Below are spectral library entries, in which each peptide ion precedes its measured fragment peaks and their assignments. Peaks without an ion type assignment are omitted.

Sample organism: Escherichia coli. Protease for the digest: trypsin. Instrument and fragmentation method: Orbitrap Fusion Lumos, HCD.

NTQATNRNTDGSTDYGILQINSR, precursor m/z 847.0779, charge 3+
188.103: 13 "a2"
216.098: 18 "b2"
262.152: 10 "y2"
344.158: 10 "b3"
376.195: 23 "y3"
415.195: 7 "b4"
489.280: 34 "y4"
617.338: 58 "y5"
630.784: 7 "b12++"
681.308: 6 "b13++"
730.313: 12 "b14-NH3++"
730.423: 100 "y6"
738.822: 12 "b14++"
739.323: 14 "b14++ isotope"
786.386: 7 "b7"
811.347: 6 "b15-H2O++"
811.846: 8 "b15-NH3++"
820.355: 13 "b15++"
839.862: 8 "b16-H2O++"
841.075: 9 "precursor-H2O+++"
841.410: 30 "precursor-NH3+++"
843.507: 18 "y7"
848.865: 16 "b16++"
849.365: 20 "b16++ isotope"
896.898: 9 "b17-NH3++"
900.529: 67 "y8"
905.407: 19 "b17++"
905.908: 24 "b17++ isotope"
953.441: 6 "b18-NH3++"
955.473: 6 "y17++"
961.948: 10 "b18++"
962.451: 13 "b18++ isotope"
1012.494: 7 "y18++"
1012.998: 16 "y18++ isotope"
1063.021: 21 "y19++"
1063.521: 31 "y19++ isotope"
1063.592: 30 "y9"
1098.539: 30 "y20++"
1116.505: 14 "b10"
1162.568: 20 "y21++"
1163.070: 35 "y21++ isotope"
1178.619: 21 "y10"
1279.671: 14 "y11"
1423.722: 13 "y13"
1476.635: 8 "b14"
Reliability: firm